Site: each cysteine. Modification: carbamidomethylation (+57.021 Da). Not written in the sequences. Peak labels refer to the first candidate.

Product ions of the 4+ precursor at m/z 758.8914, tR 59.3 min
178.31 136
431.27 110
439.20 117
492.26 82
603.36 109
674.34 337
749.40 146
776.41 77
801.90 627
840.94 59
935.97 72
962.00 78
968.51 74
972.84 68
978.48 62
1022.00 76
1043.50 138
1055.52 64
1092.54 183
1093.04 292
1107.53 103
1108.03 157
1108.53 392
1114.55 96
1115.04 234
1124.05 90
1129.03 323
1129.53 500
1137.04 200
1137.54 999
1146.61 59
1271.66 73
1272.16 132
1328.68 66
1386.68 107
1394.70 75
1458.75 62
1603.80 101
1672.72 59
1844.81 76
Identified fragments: 492.26 = c4+, 776.41 = c13++, 840.94 = c14++, 962.00 = c16++, 968.51 = c25+++, 1114.55 = z19++, 1271.66 = z22++, 1272.16 = z22++ iso1, 1328.68 = z23++
Likeliest peptide: TKMNKVSEVYPEKEELKELPPVTSEQ - probable
PTMs: none
Theoretical neutral mass: 3031.5424 Da
Error: -1.9 ppm
Intensity explained: 11%
Bonds covered: 7 of 25
Protein match: Solute carrier family 2, facilitated glucose transporter member 5 (SLC2A5, P22732)
Protein's organism: Homo sapiens
Order not fixed by the main ion series: T1-M3, K5-S7, E8-K13, E15-L16, K17-E25

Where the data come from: The sample derives from Homo sapiens. The study asks whether a non-polymerizing form of uromodulin that keeps the external hydrophobic patch (THP+EHP) exists in urine and serum. Uromodulin was immunoprecipitated from human urine (after removing polymerizing THP) or from serum and digested with trypsin or chymotrypsin to map its C terminus by LC-MS/MS with different fragmentation modes. Sample details: method: Orbitrap Fusion Lumos, chymotrypsin digest, EThcD. Protease for the digest: chymotrypsin. Fragmentation = EThcD.